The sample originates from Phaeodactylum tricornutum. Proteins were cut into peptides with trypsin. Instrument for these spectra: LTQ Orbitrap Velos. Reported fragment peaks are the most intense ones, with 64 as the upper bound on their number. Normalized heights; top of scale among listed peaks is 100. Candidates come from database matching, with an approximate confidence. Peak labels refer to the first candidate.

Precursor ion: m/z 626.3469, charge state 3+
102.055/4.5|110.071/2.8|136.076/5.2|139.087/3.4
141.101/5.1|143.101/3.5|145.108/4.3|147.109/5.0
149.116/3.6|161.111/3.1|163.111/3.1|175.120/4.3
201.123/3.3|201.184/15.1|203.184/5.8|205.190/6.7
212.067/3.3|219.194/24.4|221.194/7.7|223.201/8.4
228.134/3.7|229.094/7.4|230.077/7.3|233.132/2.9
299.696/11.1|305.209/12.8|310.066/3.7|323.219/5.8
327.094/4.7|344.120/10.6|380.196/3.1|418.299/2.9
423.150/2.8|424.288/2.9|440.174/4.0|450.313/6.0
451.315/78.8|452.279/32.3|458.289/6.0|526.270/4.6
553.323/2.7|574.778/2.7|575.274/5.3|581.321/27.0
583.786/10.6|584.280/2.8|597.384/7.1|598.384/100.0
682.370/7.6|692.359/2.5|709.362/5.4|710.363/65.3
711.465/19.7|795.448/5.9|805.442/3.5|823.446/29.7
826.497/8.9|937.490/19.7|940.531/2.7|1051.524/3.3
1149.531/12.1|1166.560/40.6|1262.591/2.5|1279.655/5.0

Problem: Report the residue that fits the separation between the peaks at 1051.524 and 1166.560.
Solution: The observed gap, 115.036, agrees with the residue mass of aspartate (D), 115.027.

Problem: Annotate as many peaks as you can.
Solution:
m/z 451.315: y1
m/z 598.384: y2
m/z 299.696: y2(2+)
m/z 711.465: y3
m/z 826.497: y4
m/z 940.531: y5
m/z 452.279: b1
m/z 581.321: b2
m/z 710.363: b3
m/z 823.446: b4
m/z 937.490: b5
m/z 1051.524: b6
m/z 1166.560: b7
m/z 1279.655: b8
m/z 692.359: b3-18
m/z 805.442: b4-18
m/z 1149.531: b7-17
m/z 424.288: a1
m/z 553.323: a2
m/z 682.370: a3
m/z 795.448: a4
m/z 228.134: internal LN
m/z 229.094: internal NN
m/z 230.077: internal ND
m/z 344.120: internal NND
m/z 102.055: Imm-E
m/z 305.209: tag ion

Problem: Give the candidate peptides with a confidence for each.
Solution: [+304.2054]-FEELNNDLFK[+304.2054] (99%)

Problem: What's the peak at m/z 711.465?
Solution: m/z 711.465, ion y3, the last 3 residues (LFK), charge 1+.

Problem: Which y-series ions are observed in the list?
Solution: y1, y2, y3, y4 and y5.

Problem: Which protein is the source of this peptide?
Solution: BiP (Q41074), residues 329 to 338.

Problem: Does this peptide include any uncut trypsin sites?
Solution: No missed cleavages.